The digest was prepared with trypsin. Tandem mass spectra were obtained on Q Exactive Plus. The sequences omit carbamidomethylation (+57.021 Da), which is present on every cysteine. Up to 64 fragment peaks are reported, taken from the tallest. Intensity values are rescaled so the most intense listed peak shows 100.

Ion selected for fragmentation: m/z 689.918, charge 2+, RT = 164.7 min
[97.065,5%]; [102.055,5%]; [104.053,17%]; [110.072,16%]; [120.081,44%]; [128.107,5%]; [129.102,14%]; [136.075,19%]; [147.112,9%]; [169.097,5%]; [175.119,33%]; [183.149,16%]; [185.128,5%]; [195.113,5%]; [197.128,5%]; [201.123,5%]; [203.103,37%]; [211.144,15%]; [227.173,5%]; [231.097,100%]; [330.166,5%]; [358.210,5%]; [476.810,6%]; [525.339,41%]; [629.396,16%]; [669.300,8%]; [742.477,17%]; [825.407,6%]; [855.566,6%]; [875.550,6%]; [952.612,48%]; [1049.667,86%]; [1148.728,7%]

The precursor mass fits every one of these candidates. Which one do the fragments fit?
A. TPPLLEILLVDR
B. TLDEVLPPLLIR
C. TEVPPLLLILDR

Answer: C
A count of matched b and y ions gives 1 for A, 4 for B and 11 for C.

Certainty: 0.99
Peaks accounted for: 102.055: immonium E; 175.119: y1; 183.149: PL-CO internal; 195.113: PP internal; 197.128: VP internal; 203.103: a2; 211.144: PL internal; 227.173: LL internal; 231.097: b2; 330.166: b3; 476.810: y8++; 525.339: y9++; 629.396: y5; 742.477: y6; 855.566: y7; 952.612: y8; 1049.667: y9; 1148.728: y10